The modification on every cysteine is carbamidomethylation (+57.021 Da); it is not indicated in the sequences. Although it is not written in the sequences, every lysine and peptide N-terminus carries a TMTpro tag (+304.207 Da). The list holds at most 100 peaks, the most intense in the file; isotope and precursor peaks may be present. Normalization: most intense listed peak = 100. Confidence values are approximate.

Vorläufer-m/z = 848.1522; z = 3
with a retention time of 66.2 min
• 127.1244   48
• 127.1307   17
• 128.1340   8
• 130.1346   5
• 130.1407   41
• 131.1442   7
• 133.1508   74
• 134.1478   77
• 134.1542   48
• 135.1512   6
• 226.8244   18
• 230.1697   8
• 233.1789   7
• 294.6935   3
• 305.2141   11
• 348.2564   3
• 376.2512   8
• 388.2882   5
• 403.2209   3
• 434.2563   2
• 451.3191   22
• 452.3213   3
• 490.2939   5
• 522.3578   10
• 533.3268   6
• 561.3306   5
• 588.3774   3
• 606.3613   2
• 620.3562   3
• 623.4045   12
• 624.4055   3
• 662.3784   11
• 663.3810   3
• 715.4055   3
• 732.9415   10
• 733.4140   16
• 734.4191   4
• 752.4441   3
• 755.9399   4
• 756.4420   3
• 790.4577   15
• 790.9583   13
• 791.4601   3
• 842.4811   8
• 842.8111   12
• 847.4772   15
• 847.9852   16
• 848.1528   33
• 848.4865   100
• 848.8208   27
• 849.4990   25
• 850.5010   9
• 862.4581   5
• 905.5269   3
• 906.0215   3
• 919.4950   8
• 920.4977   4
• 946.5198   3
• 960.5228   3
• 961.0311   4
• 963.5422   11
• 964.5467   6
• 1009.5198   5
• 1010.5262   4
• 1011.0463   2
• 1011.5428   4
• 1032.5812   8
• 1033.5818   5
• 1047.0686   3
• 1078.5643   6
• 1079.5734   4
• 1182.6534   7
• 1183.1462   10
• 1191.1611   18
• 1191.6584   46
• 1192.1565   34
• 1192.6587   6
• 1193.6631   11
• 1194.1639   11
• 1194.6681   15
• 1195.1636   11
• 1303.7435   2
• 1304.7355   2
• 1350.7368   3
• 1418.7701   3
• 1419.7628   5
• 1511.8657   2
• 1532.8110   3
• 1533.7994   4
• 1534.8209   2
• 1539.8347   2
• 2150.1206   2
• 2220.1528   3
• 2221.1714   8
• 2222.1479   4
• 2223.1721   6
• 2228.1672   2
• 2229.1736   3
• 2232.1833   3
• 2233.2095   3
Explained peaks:
m/z 451.32: y1 +K
m/z 522.36: y2 +A
m/z 623.40: y3 +T
m/z 752.44: y4 +E
m/z 963.54: y6 +NP
m/z 1078.56: y7 +D
m/z 755.94: y8^2 +K
m/z 905.53: y10^2 +WL
m/z 376.25: b1 +A
m/z 490.29: b2 +N
m/z 561.33: b3 +A
m/z 662.38: b4 +T
m/z 733.41: b5 +A
m/z 919.50: b6 +W
m/z 1032.58: b7 +L
m/z 732.94: b8^2 +K
m/z 790.46: b9^2 +D
m/z 960.52: b12^2 +NPE
m/z 1011.05: b13^2 +T
m/z 946.52: y6-NH3
m/z 715.41: b5-H2O
m/z 348.26: a1
m/z 842.48: parent-NH3^3
m/z 848.15: parent^3
m/z 305.21: tag ion
m/z 127.12: reporter
m/z 127.13: reporter
m/z 128.13: reporter
m/z 130.13: reporter
m/z 130.14: reporter
m/z 131.14: reporter
m/z 133.15: reporter
m/z 134.15: reporter
m/z 134.15: reporter
m/z 135.15: reporter
m/z 452.32: y1 iso1
m/z 624.41: y3 iso1
m/z 663.38: b4 iso1
m/z 734.42: b5 iso1
m/z 756.44: y8^2 iso1
m/z 790.96: b9^2 iso1
m/z 791.46: b9^2 iso2
m/z 842.81: parent-NH3^3 iso1
m/z 906.02: y10^2 iso1
m/z 920.50: b6 iso1
m/z 961.03: b12^2 iso1
m/z 964.55: y6 iso1
m/z 1011.54: b13^2 iso1
m/z 1033.58: b7 iso1
m/z 1079.57: y7 iso1
Proposed sequence: ANATAWLKDNPETAK (confidence 0.99)
Mods: only the fixed ones | Elemental formula: C95[13C]21H187N23[15N]6O33 | Explained intensity: 55% | Observed mass: 2541.435 Da | Residues the ladder does not order: N10-P11

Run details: Protein cleavage by trypsin. Acquired on Orbitrap Fusion Lumos.